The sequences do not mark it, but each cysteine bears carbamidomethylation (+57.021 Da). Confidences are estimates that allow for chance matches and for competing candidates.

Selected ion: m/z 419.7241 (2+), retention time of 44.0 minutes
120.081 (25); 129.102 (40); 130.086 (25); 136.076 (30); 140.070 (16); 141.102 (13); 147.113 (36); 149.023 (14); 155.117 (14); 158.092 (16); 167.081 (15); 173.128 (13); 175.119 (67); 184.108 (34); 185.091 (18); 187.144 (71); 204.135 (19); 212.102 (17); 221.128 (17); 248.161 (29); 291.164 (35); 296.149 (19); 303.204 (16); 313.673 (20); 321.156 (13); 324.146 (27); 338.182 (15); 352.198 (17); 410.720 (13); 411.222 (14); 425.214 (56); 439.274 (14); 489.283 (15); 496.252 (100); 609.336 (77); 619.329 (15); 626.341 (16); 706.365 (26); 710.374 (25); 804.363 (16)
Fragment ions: y1 (175.12); y2 (338.18); y3 (425.21); y4 (496.25); y5 (609.34); y1-NH3 (158.09); y2-NH3 (321.16); b2-H2O (212.10); parent-H2O++ (410.72); Imm-Y (136.08); parent-H2O++ M+1 (411.22)
Matches:
#1 QTLASYR (0.99)
Modified residues: none
Theoretical neutral mass: 837.4345 Da
Mass error: -1.0 ppm
Intensity explained: 39%
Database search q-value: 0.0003
Taxon: Homo sapiens
Measured neutral mass: 837.434 Da
Residues the ladder does not order: Q1-T2

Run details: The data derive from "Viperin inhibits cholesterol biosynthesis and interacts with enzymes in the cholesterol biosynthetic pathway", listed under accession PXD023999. Species: Homo sapiens. Conditions of this sample: strain: HEK293T; material: cells; genotype: 3x-FLAG empty vector; treatment: anti-FLAG pull-down; extract: anti-FLAG immunoprecipitation. Enzyme: trypsin. Recorded with HCD fragmentation (instrument: Orbitrap Fusion).